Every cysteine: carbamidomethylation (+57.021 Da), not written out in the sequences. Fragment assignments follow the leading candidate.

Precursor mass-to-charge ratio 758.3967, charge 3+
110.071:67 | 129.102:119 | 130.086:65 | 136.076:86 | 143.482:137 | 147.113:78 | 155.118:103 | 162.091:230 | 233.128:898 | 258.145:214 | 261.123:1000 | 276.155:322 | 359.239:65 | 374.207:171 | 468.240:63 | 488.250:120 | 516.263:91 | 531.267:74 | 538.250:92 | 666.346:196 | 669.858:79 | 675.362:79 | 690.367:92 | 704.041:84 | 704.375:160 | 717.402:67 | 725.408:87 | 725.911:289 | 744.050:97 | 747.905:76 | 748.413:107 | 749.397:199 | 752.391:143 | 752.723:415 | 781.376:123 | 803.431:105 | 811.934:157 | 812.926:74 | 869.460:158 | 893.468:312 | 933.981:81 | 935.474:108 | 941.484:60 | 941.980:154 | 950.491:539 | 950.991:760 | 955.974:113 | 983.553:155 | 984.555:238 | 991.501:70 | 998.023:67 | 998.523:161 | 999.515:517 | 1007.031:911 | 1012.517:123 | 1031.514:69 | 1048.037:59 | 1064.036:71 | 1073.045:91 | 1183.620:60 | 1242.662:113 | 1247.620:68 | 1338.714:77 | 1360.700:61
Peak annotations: 147.113 y1 +K | 276.155 y2 +E | 538.250 y4 +FD | 666.346 y5 +K | 781.376 y6 +D | 1031.514 y8 +HI | 516.263 y8^2 | 1338.714 y11 +PPL | 669.858 y11^2 | 747.905 y12^2 +R | 811.934 y13^2 +Q | 893.468 y14^2 +Y | 950.491 y15^2 +N | 1007.031 y16^2 +L | 261.123 b2 +[+26.0157]-YA | 374.207 b3 +L | 488.250 b4 +N | 935.474 b7 +YQR | 468.240 b7^2 | 1242.662 b10 +PPL | 690.367 b11^2 +H | 999.515 b16^2 | 1064.036 b17^2 +E | 129.102 y1-18 | 130.086 y1-17 | 258.145 y2-18 | 941.484 y15-18^2 | 941.980 y15-17^2 | 998.023 y16-18^2 | 998.523 y16-17^2 | 162.091 a1 | 233.128 a2 | 752.391 precursor-18^3 | 752.723 precursor-17^3 | 110.071 immonium H | 136.076 immonium Y | 748.413 y12^2 isotope | 950.991 y15^2 isotope
First choice: [+26.0157]-YALNYQRPPLHIDKFDEK (80%); else none of these (20%)
Measured neutral mass: 2272.168 Da

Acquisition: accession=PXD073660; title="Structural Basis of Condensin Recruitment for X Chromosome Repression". Taxon: Caenorhabditis elegans. Cleavage enzyme: trypsin. Instrument of acquisition: Orbitrap Ascend.